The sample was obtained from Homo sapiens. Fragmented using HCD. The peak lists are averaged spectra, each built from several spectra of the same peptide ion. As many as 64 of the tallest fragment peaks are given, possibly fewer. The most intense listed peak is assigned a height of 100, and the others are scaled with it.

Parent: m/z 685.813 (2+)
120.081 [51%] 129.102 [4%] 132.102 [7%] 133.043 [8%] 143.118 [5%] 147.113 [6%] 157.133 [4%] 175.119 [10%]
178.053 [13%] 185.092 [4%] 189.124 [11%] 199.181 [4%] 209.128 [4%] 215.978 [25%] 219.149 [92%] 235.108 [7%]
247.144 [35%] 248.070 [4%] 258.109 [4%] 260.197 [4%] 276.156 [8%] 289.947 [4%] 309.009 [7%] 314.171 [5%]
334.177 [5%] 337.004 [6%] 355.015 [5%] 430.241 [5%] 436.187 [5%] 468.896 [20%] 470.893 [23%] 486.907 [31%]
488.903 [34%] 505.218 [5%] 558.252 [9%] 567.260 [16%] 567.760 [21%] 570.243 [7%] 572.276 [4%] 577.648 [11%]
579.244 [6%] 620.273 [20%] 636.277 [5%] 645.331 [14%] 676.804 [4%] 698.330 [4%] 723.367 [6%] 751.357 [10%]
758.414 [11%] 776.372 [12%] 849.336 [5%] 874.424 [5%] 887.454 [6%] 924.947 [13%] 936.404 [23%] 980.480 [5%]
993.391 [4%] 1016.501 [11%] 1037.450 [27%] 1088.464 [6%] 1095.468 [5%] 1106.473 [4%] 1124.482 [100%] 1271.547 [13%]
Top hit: VFSTC(+57.02)RPSC(+57.02)SGL (near certain)
Modified residues: carbamidomethylation on C5 and carbamidomethylation on C9 | Explained intensity: 55% | Protein's organism: Homo sapiens | Residues the ladder does not order: P7-S8
Matched peaks:
120.081 [51%][imm(F)] 129.102 [4%][n/a] 132.102 [7%][y1] 133.043 [8%][imm(C(cam))] 143.118 [5%][n/a] 147.113 [6%][n/a] 157.133 [4%][n/a] 175.119 [10%][n/a]
178.053 [13%][n/a] 185.092 [4%][int(PS)] 189.124 [11%][y2] 199.181 [4%][n/a] 209.128 [4%][n/a] 215.978 [25%][n/a] 219.149 [92%][a2] 235.108 [7%][int(FS)]
247.144 [35%][b2] 248.070 [4%][int(SC(+57.02))] 258.109 [4%][n/a] 260.197 [4%][n/a] 276.156 [8%][y3] 289.947 [4%][n/a] 309.009 [7%][n/a] 314.171 [5%][n/a]
334.177 [5%][b3] 337.004 [6%][n/a] 355.015 [5%][n/a] 430.241 [5%][n/a] 436.187 [5%][y4] 468.896 [20%][n/a] 470.893 [23%][n/a] 486.907 [31%][n/a]
488.903 [34%][n/a] 505.218 [5%][int(STC(+57.02)R)] 558.252 [9%][n/a] 567.260 [16%][n/a] 567.760 [21%][n/a] 570.243 [7%][n/a] 572.276 [4%][n/a] 577.648 [11%][n/a]
579.244 [6%][n/a] 620.273 [20%][y6] 636.277 [5%][y11(2+)] 645.331 [14%][n/a] 676.804 [4%][p-H2O(2+)] 698.330 [4%][n/a] 723.367 [6%][a6] 751.357 [10%][b6]
758.414 [11%][n/a] 776.372 [12%][y7] 849.336 [5%][n/a] 874.424 [5%][n/a] 887.454 [6%][n/a] 924.947 [13%][n/a] 936.404 [23%][y8] 980.480 [5%][n/a]
993.391 [4%][n/a] 1016.501 [11%][n/a] 1037.450 [27%][y9] 1088.464 [6%][n/a] 1095.468 [5%][b9] 1106.473 [4%][y10-H2O] 1124.482 [100%][y10] 1271.547 [13%][y11]